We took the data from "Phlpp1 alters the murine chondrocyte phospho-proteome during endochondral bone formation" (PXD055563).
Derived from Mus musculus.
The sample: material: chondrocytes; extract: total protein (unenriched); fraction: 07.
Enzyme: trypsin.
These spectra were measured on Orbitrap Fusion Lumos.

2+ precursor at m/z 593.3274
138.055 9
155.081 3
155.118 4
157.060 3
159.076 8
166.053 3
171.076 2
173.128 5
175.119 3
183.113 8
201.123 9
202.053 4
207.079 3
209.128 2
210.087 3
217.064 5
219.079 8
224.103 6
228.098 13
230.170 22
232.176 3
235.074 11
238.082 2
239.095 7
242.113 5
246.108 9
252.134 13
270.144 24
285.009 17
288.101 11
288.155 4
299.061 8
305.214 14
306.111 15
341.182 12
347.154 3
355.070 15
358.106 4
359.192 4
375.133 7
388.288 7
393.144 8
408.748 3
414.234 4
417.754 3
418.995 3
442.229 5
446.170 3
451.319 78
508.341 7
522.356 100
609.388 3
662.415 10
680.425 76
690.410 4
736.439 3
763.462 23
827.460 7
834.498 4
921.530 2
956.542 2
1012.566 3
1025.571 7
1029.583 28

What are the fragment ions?
451.319 = y1, 522.356 = y2, 680.425 = y4, 827.460 = y5, 414.234 = y5++, 201.123 = b2, 288.155 = b3, 359.192 = b4, 662.415 = y4-H2O, 763.462 = y5-CH4SO, 834.498 = y6-CH4SO, 921.530 = y7-CH4SO, 183.113 = b2-H2O, 270.144 = b3-H2O, 341.182 = b4-H2O, 442.229 = b5-CH4SO, 173.128 = a2, 159.076 = int SA, 207.079 = int M[Oxidation]S-CO, 217.064 = int M[Oxidation]S-H2O, 219.079 = int AM[Oxidation], 228.098 = int SSA-H2O, 235.074 = int M[Oxidation]S, 246.108 = int SSA, 288.101 = int SAM[Oxidation]-H2O, 306.111 = int SAM[Oxidation], 393.144 = int SSAM[Oxidation], 305.214 = intact tag

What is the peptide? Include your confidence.
* LSSAM[Oxidation]SAAK[TMTpro]: very high

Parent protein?
Malate dehydrogenase, cytoplasmic (Mdh1, P14152), residues 240 to 248.

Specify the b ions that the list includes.
b2, b3 and b4.

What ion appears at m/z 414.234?
Identity of m/z 414.234: y5++ - the last 5 residues (MSAAK), charge 2+.

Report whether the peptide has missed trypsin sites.
Zero missed sites.